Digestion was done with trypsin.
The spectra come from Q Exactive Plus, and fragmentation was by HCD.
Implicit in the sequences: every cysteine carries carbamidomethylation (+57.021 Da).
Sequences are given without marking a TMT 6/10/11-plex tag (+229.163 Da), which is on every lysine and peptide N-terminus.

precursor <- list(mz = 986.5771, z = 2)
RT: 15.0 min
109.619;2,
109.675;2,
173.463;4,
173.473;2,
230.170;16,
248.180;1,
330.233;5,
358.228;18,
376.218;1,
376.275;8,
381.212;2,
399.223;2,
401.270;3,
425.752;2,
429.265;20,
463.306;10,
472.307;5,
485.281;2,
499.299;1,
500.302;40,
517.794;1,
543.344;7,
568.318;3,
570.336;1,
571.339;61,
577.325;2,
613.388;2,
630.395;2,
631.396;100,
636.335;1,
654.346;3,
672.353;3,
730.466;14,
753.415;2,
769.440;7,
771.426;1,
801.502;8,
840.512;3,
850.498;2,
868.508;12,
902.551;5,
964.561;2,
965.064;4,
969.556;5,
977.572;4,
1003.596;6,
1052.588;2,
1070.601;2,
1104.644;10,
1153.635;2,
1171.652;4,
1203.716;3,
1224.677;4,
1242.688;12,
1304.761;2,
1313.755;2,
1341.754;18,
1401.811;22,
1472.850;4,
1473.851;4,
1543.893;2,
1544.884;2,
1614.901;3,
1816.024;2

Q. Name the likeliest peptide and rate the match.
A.
  QAAAPTVTTTAVPASK (prob. 99%)

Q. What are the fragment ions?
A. y4 631.396, b4 571.339, b3 500.302, y12 1401.811, b2 429.265, b1 358.228, b12 1341.754, whole tag 230.170, y5 730.466, b11 1242.688, b7 868.508, y2 463.306, y9 1104.644, y1 376.275, y6 801.502, a4 543.344, b6 769.440, y8 1003.596, y7 902.551, b8 969.556, a1 330.233, a3 472.307, y13 isotope 1473.851, b11-H2O 1224.677, y13 1472.850, precursor-H2O²⁺ 977.572, b10 1171.652, a2 401.270, y10 1203.716, a7 840.512, b9 1070.601, y11 1304.761, y14 isotope 1544.884, a12 1313.755, PTVT internal 399.223, y14 1543.893, b7-H2O 850.498, y4-H2O 613.388, b9-H2O 1052.588, b10-H2O 1153.635

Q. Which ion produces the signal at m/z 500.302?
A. m/z: 500.302 | Ion: b3 | Description: the first 3 residues (QAA), charge 1+